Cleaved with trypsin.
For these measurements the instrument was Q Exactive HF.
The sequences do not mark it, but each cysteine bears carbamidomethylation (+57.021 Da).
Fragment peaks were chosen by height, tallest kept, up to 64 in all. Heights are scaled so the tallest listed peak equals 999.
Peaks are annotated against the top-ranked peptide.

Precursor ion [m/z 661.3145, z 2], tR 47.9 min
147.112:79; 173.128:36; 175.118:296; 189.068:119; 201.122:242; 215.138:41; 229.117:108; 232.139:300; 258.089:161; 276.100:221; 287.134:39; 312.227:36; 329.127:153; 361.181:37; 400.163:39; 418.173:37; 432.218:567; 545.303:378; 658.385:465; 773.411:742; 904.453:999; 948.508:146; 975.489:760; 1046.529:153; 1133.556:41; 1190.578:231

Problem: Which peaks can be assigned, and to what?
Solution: {"y8+": 904.453, "y9+": 975.489, "y7+": 773.411, "y4+": 432.218, "y6+": 658.385, "y5+": 545.303, "y2+": 232.139, "y1+": 175.118, "int. DL-CO": 201.122, "b3+": 276.100, "b3-H2O+": 258.089, "y10+": 1046.529, "b4-H2O+": 329.127, "int. DL": 229.117, "b5-H2O+": 400.163, "b5+": 418.173, "y3+": 361.181}

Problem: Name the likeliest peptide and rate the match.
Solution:
* M[+15.9949]GAAAMDLIAEGR | very strong, 99%